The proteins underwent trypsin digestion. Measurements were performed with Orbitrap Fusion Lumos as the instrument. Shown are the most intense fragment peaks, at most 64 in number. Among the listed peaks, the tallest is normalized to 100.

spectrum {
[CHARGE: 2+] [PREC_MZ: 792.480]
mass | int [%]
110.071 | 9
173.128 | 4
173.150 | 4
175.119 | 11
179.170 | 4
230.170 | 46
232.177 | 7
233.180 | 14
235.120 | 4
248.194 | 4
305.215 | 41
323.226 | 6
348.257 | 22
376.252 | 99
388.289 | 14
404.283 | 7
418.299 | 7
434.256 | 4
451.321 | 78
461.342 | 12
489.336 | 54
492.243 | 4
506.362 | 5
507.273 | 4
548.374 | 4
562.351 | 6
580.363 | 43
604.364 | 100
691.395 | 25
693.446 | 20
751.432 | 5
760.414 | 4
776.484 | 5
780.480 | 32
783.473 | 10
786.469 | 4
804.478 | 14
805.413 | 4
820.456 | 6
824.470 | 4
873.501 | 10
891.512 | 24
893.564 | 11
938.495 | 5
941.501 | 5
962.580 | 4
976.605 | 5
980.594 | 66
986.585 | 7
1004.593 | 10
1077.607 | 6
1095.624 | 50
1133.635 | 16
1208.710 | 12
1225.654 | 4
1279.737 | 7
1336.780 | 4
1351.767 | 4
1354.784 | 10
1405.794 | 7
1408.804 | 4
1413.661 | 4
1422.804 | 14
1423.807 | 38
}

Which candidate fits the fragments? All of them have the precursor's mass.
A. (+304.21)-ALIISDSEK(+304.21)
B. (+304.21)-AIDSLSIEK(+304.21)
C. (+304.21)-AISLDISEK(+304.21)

The answer is B. b and y ion matches: 8 for A, 16 for B and 10 for C.

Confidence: almost certain
Matched peaks: tag ion at 305.215 | a1 at 348.257 | b1 at 376.252 | y1 at 451.321 | a2 at 461.342 | b2 at 489.336 | y2-H2O at 562.351 | y2 at 580.363 | b3 at 604.364 | b4 at 691.395 | y3 at 693.446 | a5 at 776.484 | y4 at 780.480 | parent-H2O++ at 783.473 | b5-H2O at 786.469 | b5 at 804.478 | b6-H2O at 873.501 | b6 at 891.512 | y5 at 893.564 | y6-H2O at 962.580 | a7 at 976.605 | y6 at 980.594 | b7-H2O at 986.585 | b7 at 1004.593 | y7-H2O at 1077.607 | y7 at 1095.624 | b8 at 1133.635 | y8 at 1208.710